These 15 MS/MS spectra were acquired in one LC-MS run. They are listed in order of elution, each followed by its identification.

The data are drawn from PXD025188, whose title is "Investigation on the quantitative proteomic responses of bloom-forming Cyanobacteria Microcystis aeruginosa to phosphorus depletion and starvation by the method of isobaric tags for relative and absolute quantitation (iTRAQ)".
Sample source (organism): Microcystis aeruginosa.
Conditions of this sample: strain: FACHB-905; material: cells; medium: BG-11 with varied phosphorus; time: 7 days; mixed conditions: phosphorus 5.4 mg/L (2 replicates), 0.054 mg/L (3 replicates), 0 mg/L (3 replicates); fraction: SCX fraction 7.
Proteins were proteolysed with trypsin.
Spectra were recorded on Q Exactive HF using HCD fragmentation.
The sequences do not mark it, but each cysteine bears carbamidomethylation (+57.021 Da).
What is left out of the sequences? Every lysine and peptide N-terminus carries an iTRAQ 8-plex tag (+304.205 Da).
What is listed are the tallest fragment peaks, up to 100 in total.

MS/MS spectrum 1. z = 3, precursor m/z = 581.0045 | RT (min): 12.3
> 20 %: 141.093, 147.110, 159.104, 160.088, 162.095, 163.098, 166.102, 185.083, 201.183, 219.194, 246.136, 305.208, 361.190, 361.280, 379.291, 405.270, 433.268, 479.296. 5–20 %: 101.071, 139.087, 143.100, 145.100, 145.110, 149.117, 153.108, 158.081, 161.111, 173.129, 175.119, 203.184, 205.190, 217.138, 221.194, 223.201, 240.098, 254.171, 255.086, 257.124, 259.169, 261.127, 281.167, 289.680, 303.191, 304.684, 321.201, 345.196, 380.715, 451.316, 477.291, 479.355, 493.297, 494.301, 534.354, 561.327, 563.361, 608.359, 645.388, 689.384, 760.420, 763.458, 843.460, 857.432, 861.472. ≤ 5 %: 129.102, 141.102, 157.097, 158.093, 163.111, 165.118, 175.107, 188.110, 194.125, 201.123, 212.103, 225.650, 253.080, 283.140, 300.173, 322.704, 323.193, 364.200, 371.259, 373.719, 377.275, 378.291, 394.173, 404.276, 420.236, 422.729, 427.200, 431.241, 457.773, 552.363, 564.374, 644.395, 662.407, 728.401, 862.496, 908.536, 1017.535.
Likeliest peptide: QQQATVTQTK
Assignment confidence: almost certain
Not ruled out: n/a
Intensity explained: 19%
Fragment matches: Q immonium 101.071, tag ion 305.208, a(1) 405.270, b(1) 433.268, y(1) 451.316, y(2)-H2O 534.354, y(2) 552.363, b(2) 561.327, y(3)-H2O 662.407, b(3) 689.384, b(4) 760.420, y(4)-H2O 763.458, b(5)-H2O 843.460, b(5) 861.472

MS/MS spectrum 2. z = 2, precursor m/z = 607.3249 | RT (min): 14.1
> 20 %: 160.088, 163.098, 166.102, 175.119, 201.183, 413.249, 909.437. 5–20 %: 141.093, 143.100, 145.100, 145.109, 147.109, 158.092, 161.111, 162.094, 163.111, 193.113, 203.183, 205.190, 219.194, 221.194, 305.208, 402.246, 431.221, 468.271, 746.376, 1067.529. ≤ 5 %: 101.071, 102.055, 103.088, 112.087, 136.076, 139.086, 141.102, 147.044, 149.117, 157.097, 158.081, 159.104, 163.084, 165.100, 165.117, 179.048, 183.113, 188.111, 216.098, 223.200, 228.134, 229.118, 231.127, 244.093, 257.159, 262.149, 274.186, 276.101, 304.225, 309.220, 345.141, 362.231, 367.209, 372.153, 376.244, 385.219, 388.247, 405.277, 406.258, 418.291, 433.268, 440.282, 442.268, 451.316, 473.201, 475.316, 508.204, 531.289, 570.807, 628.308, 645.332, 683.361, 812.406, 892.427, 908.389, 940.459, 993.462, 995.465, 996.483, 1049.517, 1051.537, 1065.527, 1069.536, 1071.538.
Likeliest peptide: YTNEQVR
Assignment confidence: highly likely
Not ruled out: n/a
Intensity explained: 15%
Fragment matches: Q immonium 101.071, E immonium 102.055, R-NH3 immonium 112.087, Y immonium 136.076, y(1)-NH3 158.092, y(1) 175.119, y(2)-NH3 257.159, y(2) 274.186, y(3)-NH3 385.219, y(3) 402.246, a(1) 440.282, b(1) 468.271, y(4) 531.289, y(5)-NH3 628.308, y(5) 645.332, b(3) 683.361, y(6) 746.376, b(4) 812.406, b(5) 940.459

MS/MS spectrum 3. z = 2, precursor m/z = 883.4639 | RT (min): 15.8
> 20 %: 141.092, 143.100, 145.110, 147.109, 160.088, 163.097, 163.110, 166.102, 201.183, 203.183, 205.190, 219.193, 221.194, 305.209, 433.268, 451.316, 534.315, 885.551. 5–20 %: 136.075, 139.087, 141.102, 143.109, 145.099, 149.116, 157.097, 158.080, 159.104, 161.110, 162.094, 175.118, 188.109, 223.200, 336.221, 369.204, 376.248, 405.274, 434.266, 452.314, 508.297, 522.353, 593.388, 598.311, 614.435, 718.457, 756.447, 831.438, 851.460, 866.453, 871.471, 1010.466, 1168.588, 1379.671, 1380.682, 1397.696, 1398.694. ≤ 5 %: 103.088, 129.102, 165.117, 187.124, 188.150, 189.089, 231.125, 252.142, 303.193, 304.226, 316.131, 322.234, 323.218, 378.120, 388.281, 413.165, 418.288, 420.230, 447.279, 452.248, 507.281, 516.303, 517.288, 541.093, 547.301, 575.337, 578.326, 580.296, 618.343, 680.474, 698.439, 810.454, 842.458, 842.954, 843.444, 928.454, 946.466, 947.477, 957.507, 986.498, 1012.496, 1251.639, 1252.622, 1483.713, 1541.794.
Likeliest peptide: QM[+15.9949]SLDDYAAK
Assignment confidence: highly likely
Not ruled out: n/a
Intensity explained: 20%
Fragment matches: Y immonium 136.075, tag ion 305.209, a(1) 405.274, b(1) 433.268, y(1) 451.316, b(2)-CH4SO 516.303, y(2) 522.353, b(2) 580.296, y(3) 593.388, y(4) 756.447, b(5)-CH4SO 831.438, prec-CH4SO++ 851.460, y(5) 871.471, b(6)-CH4SO 946.466, b(6)-CH4SO 13C 947.477, y(6) 986.498, b(6) 1010.466, y(8)-H2O 1168.588

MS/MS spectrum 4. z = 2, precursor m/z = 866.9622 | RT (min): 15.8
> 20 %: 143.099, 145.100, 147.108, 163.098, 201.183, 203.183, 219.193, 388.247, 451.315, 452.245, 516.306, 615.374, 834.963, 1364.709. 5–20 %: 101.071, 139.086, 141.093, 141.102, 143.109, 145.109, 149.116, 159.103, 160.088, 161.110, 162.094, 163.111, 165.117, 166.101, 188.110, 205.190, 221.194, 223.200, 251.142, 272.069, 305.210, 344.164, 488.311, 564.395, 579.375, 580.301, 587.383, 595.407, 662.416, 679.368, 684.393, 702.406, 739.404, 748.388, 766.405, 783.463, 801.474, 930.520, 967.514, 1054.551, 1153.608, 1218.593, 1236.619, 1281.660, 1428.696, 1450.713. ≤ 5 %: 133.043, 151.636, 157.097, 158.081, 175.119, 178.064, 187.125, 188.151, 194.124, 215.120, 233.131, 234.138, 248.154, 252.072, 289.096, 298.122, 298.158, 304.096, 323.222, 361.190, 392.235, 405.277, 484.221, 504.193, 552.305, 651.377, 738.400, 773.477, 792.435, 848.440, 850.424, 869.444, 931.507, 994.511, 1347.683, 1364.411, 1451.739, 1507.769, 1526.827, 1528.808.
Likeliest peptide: M[+15.9949]QVSVECQK
Assignment confidence: almost certain
Not ruled out: n/a
Intensity explained: 30%
Fragment matches: Q immonium 101.071, C(cam) immonium 133.043, tag ion 305.210, y(1) 451.315, b(1) 452.245, b(2)-CH4SO 516.306, a(2) 552.305, y(2) 579.375, b(2) 580.301, b(3)-CH4SO 615.374, a(3) 651.377, b(3) 679.368, b(4)-CH4SO 702.406, y(3) 739.404, b(4)-H2O 748.388, b(4) 766.405, b(5)-CH4SO 801.474, prec-CH4SO++ 834.963, b(5)-NH3 848.440, y(4)-H2O 850.424, y(5) 967.514, b(6) 994.511, y(6) 1054.551, y(7) 1153.608, b(8)-CH4SO 1218.593, y(8) 1281.660

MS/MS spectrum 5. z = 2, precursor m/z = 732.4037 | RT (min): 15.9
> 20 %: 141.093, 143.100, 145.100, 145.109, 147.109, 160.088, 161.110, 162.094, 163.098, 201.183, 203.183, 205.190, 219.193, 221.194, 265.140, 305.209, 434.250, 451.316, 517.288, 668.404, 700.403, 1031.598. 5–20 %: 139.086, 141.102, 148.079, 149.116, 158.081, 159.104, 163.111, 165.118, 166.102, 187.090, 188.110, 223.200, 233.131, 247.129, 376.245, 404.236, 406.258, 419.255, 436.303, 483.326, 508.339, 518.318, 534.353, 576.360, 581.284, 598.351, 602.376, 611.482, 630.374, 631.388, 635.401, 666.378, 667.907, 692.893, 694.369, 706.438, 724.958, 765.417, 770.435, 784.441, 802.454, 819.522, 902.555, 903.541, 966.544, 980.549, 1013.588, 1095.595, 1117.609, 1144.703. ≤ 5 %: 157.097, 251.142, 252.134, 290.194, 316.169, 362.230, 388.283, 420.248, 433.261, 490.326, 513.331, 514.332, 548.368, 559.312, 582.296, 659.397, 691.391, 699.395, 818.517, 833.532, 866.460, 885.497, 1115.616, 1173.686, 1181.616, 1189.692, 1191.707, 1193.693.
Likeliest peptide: EM[+15.9949]IATM[+15.9949]K
Assignment confidence: highly likely
Not ruled out: n/a
Intensity explained: 22%
Fragment matches: tag ion 305.209, a(1) 406.258, y(5)-H2O++ 433.261, b(1) 434.250, y(1) 451.316, b(2)-CH4SO 517.288, y(2)-CH4SO 534.353, b(2) 581.284, y(2) 598.351, b(3)-CH4SO 630.374, y(3)-CH4SO 635.401, a(3) 666.378, b(3) 694.369, y(3) 699.395, prec-CH4SO++ 700.403, y(4)-CH4SO 706.438, b(4) 765.417, y(4) 770.435, b(5)-CH4SO 802.454, y(5)-CH4SO 819.522, b(5) 866.460

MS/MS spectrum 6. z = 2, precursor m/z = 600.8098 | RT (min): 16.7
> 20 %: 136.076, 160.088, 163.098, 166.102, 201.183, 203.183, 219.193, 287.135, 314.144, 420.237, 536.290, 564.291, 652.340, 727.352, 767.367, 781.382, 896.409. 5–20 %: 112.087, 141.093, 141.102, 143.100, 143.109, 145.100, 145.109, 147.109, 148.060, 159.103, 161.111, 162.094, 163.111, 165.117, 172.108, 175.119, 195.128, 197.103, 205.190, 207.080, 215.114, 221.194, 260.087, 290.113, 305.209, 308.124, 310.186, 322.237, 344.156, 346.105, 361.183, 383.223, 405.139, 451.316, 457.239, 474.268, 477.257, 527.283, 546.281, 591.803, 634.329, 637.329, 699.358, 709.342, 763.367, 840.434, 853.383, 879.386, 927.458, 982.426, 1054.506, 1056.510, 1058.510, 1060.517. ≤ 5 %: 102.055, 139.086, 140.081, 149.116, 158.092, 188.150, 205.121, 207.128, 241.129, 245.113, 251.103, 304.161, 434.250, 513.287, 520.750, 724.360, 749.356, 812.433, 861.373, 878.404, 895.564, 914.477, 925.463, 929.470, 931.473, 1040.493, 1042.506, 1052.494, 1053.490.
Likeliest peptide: DGSYLGRE
Assignment confidence: almost certain
Not ruled out: n/a
Intensity explained: 43%
Fragment matches: E immonium 102.055, R-NH3 immonium 112.087, Y immonium 136.076, y(1) 148.060, y(2)-NH3 287.135, GSY-H2O internal 290.113, y(2) 304.161, tag ion 305.209, GSY internal 308.124, y(3)-NH3 344.156, y(3) 361.183, b(1) 420.237, y(4)-NH3 457.239, y(4) 474.268, b(2) 477.257, b(7)++ 527.283, a(3) 536.290, b(3)-H2O 546.281, b(3) 564.291, prec-H2O++ 591.803, y(5) 637.329, a(4) 699.358, b(4)-H2O 709.342, y(6) 724.360, b(4) 727.352, y(7)-H2O 763.367, y(7) 781.382, b(5) 840.434

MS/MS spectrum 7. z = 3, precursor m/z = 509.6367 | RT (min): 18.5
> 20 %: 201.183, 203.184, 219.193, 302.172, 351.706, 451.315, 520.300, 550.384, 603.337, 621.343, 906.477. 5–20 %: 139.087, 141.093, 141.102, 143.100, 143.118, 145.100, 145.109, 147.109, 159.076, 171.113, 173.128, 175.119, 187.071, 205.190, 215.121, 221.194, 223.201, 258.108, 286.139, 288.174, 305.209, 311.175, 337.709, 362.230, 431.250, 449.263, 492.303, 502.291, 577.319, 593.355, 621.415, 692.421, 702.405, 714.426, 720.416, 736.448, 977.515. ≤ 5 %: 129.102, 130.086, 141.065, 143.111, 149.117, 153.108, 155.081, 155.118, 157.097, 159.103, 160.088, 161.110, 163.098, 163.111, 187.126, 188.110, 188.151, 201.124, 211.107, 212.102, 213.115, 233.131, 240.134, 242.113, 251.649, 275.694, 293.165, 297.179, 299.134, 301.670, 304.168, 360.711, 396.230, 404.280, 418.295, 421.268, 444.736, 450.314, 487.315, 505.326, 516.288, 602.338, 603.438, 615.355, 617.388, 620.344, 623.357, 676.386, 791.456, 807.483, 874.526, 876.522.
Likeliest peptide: GSATVADAVK
Assignment confidence: almost certain
Not ruled out: n/a
Intensity explained: 55%
Fragment matches: SA-H2O internal 141.065, VA-CO internal 143.118, SA internal 159.076, VA internal 171.113, TV-CO internal 173.128, AD internal 187.071, TV internal 201.124, ADA internal 258.108, y(2)++ 275.694, VAD internal 286.139, tag ion 305.209, b(1) 362.230, a(2) 421.268, b(2)-H2O 431.250, b(2) 449.263, y(1) 451.315, a(3) 492.303, b(3)-H2O 502.291, b(3) 520.300, y(2) 550.384, a(4) 593.355, b(4)-H2O 603.337, b(4) 621.343, y(3) 621.415, a(5) 692.421, b(5)-H2O 702.405, b(5) 720.416, y(4) 736.448, b(6) 791.456, y(5) 807.483, b(7) 906.477, b(8) 977.515

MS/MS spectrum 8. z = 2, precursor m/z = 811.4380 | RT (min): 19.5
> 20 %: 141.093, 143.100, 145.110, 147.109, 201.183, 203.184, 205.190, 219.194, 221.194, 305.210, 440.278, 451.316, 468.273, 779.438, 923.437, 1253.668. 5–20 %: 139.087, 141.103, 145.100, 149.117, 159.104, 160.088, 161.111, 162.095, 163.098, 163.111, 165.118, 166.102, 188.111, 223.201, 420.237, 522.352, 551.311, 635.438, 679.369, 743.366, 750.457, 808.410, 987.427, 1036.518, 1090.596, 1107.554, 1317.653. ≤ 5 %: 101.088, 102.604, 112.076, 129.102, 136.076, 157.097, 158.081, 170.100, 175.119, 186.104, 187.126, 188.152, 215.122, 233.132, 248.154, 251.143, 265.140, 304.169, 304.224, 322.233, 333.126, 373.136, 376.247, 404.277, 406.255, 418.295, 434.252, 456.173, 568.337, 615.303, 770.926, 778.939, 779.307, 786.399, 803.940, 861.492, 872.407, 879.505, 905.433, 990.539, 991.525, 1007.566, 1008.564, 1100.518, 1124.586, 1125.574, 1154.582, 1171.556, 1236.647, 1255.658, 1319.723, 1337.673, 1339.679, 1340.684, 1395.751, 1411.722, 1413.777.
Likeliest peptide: YM[+15.9949]QEDLAK
Assignment confidence: almost certain
Not ruled out: n/a
Intensity explained: 33%
Fragment matches: Y immonium 136.076, tag ion 305.210, a(1) 440.278, y(1) 451.316, b(1) 468.273, y(2) 522.352, b(2)-CH4SO 551.311, b(2) 615.303, y(3) 635.438, b(3)-CH4SO 679.369, b(3) 743.366, y(4) 750.457, prec-CH4SO++ 779.438, b(4)-CH4SO 808.410, y(5)-H2O 861.492, b(4) 872.407, y(5) 879.505, b(5)-CH4SO 923.437, b(5) 987.427, y(6)-NH3 990.539, y(6) 1007.566, y(6) 13C 1008.564, b(6)-CH4SO 1036.518, y(7)-CH4SO 1090.596, b(6) 1100.518, b(7)-CH4SO 1107.554, b(7) 1171.556

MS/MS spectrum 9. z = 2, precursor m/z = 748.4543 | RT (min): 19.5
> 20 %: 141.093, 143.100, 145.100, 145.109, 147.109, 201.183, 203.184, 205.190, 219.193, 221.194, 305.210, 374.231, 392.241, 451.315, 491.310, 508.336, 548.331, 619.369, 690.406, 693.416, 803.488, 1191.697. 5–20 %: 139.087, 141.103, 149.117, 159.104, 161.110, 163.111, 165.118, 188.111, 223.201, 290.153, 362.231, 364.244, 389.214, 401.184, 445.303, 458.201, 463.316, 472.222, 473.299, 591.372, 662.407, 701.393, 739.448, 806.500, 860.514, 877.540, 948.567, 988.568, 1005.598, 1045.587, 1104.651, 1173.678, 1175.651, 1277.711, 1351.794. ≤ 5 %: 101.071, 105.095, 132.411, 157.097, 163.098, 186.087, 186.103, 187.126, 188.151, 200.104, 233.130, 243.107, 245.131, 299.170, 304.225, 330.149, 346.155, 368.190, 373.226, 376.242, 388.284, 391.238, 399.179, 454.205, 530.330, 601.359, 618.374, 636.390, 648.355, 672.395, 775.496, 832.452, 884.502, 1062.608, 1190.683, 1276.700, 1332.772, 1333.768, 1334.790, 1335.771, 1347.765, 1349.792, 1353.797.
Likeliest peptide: SVGAAIGQGK
Assignment confidence: almost certain
Not ruled out: n/a
Intensity explained: 41%
Fragment matches: Q immonium 101.071, GAA internal 200.104, GQG internal 243.107, IGQ internal 299.170, tag ion 305.210, a(1) 364.244, b(1) 392.241, y(1) 451.315, a(2) 463.316, b(2)-H2O 473.299, b(2) 491.310, y(2) 508.336, b(3) 548.331, a(4) 591.372, b(4)-H2O 601.359, b(4) 619.369, y(3) 636.390, a(5) 662.407, b(5)-H2O 672.395, b(5) 690.406, y(4) 693.416, prec-H2O++ 739.448, a(6) 775.496, b(6) 803.488, y(5) 806.500, b(7) 860.514, y(6) 877.540, y(7) 948.567, b(8) 988.568, y(8) 1005.598, b(9) 1045.587, y(9) 1104.651

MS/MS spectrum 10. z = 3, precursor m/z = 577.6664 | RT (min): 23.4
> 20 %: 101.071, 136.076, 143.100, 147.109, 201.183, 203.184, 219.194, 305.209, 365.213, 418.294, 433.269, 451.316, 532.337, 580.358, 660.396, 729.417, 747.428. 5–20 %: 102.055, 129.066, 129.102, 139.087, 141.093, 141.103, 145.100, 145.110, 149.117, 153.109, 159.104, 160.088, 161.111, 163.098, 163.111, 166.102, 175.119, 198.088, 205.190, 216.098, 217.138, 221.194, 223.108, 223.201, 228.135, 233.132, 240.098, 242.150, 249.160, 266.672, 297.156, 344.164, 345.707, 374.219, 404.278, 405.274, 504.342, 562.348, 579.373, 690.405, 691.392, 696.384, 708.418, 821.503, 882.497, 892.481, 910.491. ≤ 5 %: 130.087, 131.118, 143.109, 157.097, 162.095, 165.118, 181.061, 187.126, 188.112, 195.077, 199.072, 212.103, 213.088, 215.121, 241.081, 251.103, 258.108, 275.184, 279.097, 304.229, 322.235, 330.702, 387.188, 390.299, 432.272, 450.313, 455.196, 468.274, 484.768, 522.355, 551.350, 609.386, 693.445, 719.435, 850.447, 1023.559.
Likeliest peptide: QVQSYIQEK
Assignment confidence: almost certain
Not ruled out: n/a
Intensity explained: 51%
Fragment matches: Q immonium 101.071, E immonium 102.055, Y immonium 136.076, QS-H2O internal 198.088, QS internal 216.098, SY-CO internal 223.108, VQ internal 228.135, QE-H2O internal 240.098, IQ internal 242.150, SY internal 251.103, QE internal 258.108, tag ion 305.209, y(3)-H2O++ 345.707, a(1) 405.274, b(1) 433.269, y(1) 451.316, a(2) 504.342, b(2) 532.337, y(2)-H2O 562.348, y(2) 580.358, b(3) 660.396, y(3)-H2O 690.405, y(3)-NH3 691.392, y(3) 708.418, a(4) 719.435, b(4)-H2O 729.417, b(4) 747.428, y(4) 821.503, a(5) 882.497, b(5)-H2O 892.481, b(5) 910.491

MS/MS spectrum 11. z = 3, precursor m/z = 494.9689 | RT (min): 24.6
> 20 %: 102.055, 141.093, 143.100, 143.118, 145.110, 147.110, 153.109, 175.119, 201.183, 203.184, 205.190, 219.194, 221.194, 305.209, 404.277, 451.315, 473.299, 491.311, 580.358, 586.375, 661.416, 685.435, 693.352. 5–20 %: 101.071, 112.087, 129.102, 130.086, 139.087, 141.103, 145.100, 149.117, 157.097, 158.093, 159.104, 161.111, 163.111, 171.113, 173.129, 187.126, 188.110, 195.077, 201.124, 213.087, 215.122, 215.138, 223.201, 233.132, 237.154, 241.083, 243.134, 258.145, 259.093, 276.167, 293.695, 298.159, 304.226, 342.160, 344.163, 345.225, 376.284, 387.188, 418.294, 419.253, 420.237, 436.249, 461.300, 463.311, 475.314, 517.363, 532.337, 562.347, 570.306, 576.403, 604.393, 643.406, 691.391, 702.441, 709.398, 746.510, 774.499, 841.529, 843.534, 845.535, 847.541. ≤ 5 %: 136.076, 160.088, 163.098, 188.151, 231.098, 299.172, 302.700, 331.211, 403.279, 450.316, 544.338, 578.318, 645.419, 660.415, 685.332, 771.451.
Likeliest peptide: VSLGLEEK
Assignment confidence: almost certain
Not ruled out: n/a
Intensity explained: 38%
Fragment matches: E immonium 102.055, SLG internal 258.145, tag ion 305.209, a(1) 376.284, b(1) 404.277, y(1) 451.315, a(2) 463.311, b(2)-H2O 473.299, b(2) 491.311, y(2)-H2O 562.347, a(3) 576.403, y(2) 580.358, b(3) 604.393, b(4)-H2O 643.406, b(4) 661.416, y(3)-H2O 691.391, y(3) 709.398, b(5) 774.499

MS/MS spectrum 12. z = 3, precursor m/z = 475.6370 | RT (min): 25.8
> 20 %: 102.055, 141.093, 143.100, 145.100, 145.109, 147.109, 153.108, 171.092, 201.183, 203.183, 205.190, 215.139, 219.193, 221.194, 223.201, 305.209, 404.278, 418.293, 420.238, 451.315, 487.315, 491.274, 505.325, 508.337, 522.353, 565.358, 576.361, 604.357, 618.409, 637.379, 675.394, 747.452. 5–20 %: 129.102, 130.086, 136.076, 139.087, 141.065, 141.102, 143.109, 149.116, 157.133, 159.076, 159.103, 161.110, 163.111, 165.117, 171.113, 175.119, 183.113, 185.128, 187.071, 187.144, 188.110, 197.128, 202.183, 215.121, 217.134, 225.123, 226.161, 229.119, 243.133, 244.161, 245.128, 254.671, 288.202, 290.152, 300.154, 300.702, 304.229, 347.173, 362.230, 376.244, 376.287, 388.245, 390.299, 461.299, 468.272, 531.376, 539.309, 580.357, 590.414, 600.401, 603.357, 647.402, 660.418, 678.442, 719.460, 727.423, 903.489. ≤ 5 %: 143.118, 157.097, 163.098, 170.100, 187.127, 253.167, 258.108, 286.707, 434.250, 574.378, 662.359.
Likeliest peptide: LSLELGGK
Assignment confidence: almost certain
Not ruled out: n/a
Intensity explained: 32%
Fragment matches: E immonium 102.055, y(1)++ 226.161, y(2)++ 254.671, ELG internal 300.154, tag ion 305.209, a(1) 390.299, b(1) 418.293, y(1) 451.315, b(2)-H2O 487.315, b(2) 505.325, y(2) 508.337, y(3) 565.358, a(3) 590.414, b(3)-H2O 600.401, b(3) 618.409, y(4) 678.442, a(4) 719.460, b(4) 747.452

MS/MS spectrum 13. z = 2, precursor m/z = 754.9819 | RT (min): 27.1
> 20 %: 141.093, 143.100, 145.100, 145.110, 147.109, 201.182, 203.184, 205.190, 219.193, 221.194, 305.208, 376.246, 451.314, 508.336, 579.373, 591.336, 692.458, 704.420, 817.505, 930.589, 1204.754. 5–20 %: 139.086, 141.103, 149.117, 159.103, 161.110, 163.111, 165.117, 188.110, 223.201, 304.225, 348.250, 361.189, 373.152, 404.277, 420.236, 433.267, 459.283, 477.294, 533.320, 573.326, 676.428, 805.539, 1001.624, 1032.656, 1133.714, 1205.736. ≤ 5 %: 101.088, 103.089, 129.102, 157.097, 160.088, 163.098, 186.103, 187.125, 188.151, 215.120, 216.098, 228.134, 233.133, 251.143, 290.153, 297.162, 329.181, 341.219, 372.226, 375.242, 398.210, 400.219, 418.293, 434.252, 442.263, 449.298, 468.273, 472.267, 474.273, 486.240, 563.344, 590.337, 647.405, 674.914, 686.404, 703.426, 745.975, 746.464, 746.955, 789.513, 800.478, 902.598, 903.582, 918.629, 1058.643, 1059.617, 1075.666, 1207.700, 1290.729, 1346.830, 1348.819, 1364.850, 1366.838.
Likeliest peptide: ATNILLAGK
Assignment confidence: almost certain
Not ruled out: n/a
Intensity explained: 42%
Fragment matches: tag ion 305.208, TNI internal 329.181, NIL internal 341.219, a(1) 348.250, b(1) 376.246, TNIL internal 442.263, a(2) 449.298, y(1) 451.314, b(2)-H2O 459.283, b(2) 477.294, y(2) 508.336, a(3) 563.344, b(3)-H2O 573.326, y(3) 579.373, b(3) 591.336, a(4) 676.428, b(4)-H2O 686.404, y(4) 692.458, b(4) 704.420, prec-H2O++ 745.975, prec-NH3++ 746.464, a(5) 789.513, b(5)-NH3 800.478, y(5) 805.539, b(5) 817.505, y(6) 918.629, b(6) 930.589, b(7) 1001.624, y(7) 1032.656, b(8) 1058.643, y(8) 1133.714

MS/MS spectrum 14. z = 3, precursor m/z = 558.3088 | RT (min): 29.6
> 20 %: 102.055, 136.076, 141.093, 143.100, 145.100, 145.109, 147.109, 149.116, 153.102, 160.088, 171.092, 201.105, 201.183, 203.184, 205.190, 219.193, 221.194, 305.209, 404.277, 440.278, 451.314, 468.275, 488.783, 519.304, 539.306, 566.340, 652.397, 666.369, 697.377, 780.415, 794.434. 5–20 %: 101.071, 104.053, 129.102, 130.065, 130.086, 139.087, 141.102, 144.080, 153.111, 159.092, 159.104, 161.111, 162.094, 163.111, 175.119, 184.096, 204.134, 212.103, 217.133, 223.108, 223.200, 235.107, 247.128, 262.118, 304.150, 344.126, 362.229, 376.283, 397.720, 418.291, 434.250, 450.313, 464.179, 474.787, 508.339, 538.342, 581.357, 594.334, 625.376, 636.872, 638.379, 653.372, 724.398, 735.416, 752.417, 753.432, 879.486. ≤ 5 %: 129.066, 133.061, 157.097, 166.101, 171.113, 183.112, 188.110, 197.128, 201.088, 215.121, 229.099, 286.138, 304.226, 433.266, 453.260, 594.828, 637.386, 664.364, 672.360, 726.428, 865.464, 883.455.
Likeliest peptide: VDFNVPMDK
Assignment confidence: almost certain
Not ruled out: n/a
Intensity explained: 31%
Fragment matches: M immonium 104.053, tag ion 305.209, PMD internal 344.126, a(1) 376.283, y(4)++ 397.720, b(1) 404.277, y(1) 451.314, b(2) 519.304, y(2) 566.340, a(3) 638.379, b(3) 666.369, y(3) 697.377, a(4) 752.417, b(4) 780.415, y(4) 794.434, b(5) 879.486

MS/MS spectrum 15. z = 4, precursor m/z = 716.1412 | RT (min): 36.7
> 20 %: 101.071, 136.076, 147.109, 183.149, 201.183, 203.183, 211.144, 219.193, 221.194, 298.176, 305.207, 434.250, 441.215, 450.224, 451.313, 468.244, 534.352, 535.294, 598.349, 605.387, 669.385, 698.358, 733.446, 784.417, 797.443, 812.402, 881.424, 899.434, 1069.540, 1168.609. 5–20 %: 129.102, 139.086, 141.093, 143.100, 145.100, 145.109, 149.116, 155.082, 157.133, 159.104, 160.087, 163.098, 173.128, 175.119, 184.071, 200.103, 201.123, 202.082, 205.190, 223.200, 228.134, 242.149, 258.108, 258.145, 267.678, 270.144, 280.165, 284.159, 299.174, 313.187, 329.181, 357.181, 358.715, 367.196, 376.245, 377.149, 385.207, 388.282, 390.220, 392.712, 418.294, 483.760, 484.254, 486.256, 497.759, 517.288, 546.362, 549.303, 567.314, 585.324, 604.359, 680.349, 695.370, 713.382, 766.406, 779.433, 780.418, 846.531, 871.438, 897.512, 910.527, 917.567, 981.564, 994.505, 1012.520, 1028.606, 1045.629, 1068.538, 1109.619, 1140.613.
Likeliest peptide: ETYNSLGVPISSTVQAIQAM[+15.9949]K
Assignment confidence: almost certain
Not ruled out: n/a
Intensity explained: 54%
Fragment matches: Q immonium 101.071, Y immonium 136.076, SLG internal 258.145, PIS-H2O internal 280.165, PIS internal 298.176, tag ion 305.207, QAI internal 313.187, TVQ internal 329.181, PISS internal 385.207, b(1) 434.250, y(1) 451.313, b(2)-H2O 517.288, y(2)-CH4SO 534.352, b(2) 535.294, PISSTV internal 585.324, y(2) 598.349, y(3)-CH4SO 605.387, y(3) 669.385, b(3)-H2O 680.349, b(3) 698.358, y(4)-CH4SO 733.446, y(4)-H2O 779.433, y(4)-NH3 780.418, y(4) 797.443, b(4) 812.402, y(5)-CH4SO 846.531, a(5) 871.438, b(5)-H2O 881.424, b(5) 899.434, y(5) 910.527, y(6)-CH4SO 917.567, y(6) 981.564, b(6)-H2O 994.505, b(6) 1012.520, y(7)-CH4SO 1045.629, b(7) 1069.540, y(7) 1109.619, a(8) 1140.613, b(8) 1168.609